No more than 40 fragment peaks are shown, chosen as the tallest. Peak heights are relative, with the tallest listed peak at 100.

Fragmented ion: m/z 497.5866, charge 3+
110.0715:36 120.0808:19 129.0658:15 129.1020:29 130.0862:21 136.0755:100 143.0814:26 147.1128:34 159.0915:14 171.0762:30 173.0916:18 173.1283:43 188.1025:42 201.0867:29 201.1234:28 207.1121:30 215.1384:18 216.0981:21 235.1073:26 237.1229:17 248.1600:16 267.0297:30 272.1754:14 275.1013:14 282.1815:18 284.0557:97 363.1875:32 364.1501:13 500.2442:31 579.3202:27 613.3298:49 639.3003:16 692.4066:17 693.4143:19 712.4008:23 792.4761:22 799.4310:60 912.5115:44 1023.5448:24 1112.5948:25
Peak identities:
| m/z | ion |
|---|---|
| 147.1128 | y(1) |
| 363.1875 | y(3) |
| 500.2442 | y(4) |
| 613.3298 | y(5) |
| 712.4008 | y(6) |
| 799.4310 | y(7) |
| 912.5115 | y(8) |
| 1112.5948 | y(10) |
| 216.0981 | b(2) |
| 129.1020 | y(1)-H2O |
| 130.0862 | y(1)-NH3 |
| 173.0916 | y(3)-H2O 2+ |
| 1023.5448 | y(9)-H2O |
| 188.1025 | a(2) |
| 173.1283 | internal-LS-CO |
| 201.0867 | internal-AE |
| 201.1234 | internal-LS |
| 207.1121 | internal-YA-CO |
| 235.1073 | internal-YA |
| 364.1501 | internal-YAE |
| 110.0715 | H immonium |
| 136.0755 | Y immonium |
Best hit: NTYAELSVLHSEK
Match probability: 99%
PTMs: none | Error: -2.2 ppm | Intensity explained: 64% | Protein: Embryonic globin beta e2 (hbbe2, Q7T1B0) | Species: Danio rerio | Neutral mass: 1489.738 Da

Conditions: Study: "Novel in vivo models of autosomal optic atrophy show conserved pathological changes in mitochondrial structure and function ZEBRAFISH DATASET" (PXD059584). Species: Danio rerio. Sample conditions: material: larval heads. Proteolytic enzyme: trypsin. What were the spectra measured on? Q Exactive. Multiply charged fragments may be listed at their singly charged m/z, since the data were charge-deconvoluted.